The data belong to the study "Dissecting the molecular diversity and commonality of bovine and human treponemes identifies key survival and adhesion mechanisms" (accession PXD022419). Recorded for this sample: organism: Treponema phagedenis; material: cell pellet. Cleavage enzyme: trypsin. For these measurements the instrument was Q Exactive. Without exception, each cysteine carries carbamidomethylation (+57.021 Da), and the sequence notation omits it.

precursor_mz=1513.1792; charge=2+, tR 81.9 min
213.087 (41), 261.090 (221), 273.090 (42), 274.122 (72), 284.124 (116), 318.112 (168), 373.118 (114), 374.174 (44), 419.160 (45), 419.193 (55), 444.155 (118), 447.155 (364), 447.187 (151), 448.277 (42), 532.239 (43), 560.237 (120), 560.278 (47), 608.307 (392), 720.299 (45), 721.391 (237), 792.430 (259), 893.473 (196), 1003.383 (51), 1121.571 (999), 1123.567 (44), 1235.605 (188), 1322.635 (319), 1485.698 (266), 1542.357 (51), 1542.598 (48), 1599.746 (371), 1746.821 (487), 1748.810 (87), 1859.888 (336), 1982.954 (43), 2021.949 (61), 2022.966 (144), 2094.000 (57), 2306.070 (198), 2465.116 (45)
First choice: DAMEICPDAYIFNYSNPMTAICTTVK, confident
Monoisotopic mass: 3024.3377 Da; Mass error: +2.0 ppm; Share of listed intensity explained: 92%; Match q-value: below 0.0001; Observed mass: 3024.344 Da
Annotation: 213.087: internal-PD, 261.090: internal-ME, 274.122: internal-IC, 284.124: internal-PDA, 318.112: b3, 373.118: internal-CPD, 374.174: internal-MEI, 419.160: a4, 444.155: internal-CPDA, 447.155: b4, 447.187: internal-PDAY, 448.277: y4, 532.239: a5, 560.237: b5, 608.307: y5, 721.391: y6, 792.430: y7, 893.473: y8, 1003.383: b9, 1121.571: y10, 1235.605: y11, 1322.635: y12, 1485.698: y13, 1599.746: y14, 1746.821: y15, 1859.888: y16, 2022.966: y17, 2094.000: y18, 2306.070: y20